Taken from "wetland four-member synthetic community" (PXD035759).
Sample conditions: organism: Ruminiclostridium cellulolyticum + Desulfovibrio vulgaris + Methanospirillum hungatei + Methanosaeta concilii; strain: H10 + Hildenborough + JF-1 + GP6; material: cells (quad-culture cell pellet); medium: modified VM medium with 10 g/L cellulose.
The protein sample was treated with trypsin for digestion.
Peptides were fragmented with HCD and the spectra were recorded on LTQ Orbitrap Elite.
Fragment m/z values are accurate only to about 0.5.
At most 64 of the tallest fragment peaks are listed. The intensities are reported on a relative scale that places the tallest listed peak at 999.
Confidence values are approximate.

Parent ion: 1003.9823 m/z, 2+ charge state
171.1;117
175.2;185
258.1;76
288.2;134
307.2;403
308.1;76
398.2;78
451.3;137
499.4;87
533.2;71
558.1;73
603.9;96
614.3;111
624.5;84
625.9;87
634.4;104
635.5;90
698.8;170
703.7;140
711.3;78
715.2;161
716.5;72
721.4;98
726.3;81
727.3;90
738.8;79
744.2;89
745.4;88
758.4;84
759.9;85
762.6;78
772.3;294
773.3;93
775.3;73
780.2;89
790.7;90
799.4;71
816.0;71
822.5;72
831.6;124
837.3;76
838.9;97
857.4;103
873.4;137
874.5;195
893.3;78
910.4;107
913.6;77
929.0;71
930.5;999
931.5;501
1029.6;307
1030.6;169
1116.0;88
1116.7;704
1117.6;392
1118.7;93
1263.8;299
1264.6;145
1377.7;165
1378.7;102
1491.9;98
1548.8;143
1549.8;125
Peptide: AVSSNGNNFSVGTGTYYIR
Estimated confidence: 0.99
Modified residues: none
Calculated monoisotopic mass: 2005.9494 Da
Precursor mass error: +0.3 ppm
Bonds covered: 15 of 18
Protein match: Peptidase domain protein (Ccel_2583, B8I6R9)
Protein's organism: Ruminiclostridium cellulolyticum
Observed mass: 2005.950 Da
Residues the ladder does not order: A1-V2, S4-N5, G12-T13
Assignments: 171.1 b2, 175.2 y1, 258.1 b3, 288.2 y2, 451.3 y3, 499.4 b6-17, 614.3 y4, 715.2 y5, 716.5 a8, 726.3 b8-18, 727.3 b8-17, 744.2 b8, 772.3 y6, 773.3 y6 M+1, 775.3 y14^2+, 873.4 y7 or b9-18, 874.5 b9-17, 913.6 y8-17, 930.5 y8, 931.5 y8 M+1, 1029.6 y9, 1030.6 y9 M+1, 1116.7 y10, 1117.6 y10 M+1, 1263.8 y11, 1264.6 y11 M+1, 1377.7 y12, 1378.7 y12 M+1, 1491.9 y13, 1548.8 y14, 1549.8 y14 M+1